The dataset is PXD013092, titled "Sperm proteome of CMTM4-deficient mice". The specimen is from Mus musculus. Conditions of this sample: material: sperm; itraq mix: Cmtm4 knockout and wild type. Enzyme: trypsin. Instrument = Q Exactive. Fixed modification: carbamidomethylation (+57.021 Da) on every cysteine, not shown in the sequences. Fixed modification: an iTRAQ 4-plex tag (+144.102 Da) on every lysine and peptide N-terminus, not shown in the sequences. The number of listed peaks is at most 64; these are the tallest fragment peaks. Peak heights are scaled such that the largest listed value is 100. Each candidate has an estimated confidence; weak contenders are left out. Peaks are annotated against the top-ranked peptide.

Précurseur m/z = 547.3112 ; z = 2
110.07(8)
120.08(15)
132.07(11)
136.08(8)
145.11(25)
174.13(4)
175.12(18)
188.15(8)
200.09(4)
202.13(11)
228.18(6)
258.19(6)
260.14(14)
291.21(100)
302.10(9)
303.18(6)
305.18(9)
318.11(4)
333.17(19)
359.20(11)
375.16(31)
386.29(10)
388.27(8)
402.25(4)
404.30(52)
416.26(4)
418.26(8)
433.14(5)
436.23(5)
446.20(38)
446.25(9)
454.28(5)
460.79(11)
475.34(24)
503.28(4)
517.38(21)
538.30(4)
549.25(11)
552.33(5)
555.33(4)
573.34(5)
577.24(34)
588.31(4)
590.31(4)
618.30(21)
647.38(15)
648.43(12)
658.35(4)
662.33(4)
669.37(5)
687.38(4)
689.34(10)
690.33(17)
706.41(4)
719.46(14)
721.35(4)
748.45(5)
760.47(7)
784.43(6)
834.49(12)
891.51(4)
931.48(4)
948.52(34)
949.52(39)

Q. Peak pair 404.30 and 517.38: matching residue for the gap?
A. The spacing of 113.08 matches leucine or isoleucine (L/I), whose residue mass is 113.08.

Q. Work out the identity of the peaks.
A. intact tag 145.11; b1 260.14; y1 291.21; DAM internal 318.11; b2 375.16; y2-H2O 386.29; y2 404.30; b3 446.20; y3 517.38; parent-H2O++ 538.30; a4 549.25; b4 577.24; a5 662.33; b5 690.33; y5 719.46; y6 834.49

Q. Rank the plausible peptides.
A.
1. DDAMLLK, probability 99%

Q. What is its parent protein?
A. 60 kDa heat shock protein, mitochondrial (Hspd1, P63038), residues 353 to 359 (not unique: other genes encoding it, 1).

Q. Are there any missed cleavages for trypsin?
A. No.

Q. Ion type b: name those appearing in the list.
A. b1, b2, b3, b4 and b5.

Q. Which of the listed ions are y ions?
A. y1, y2, y3, y5 and y6.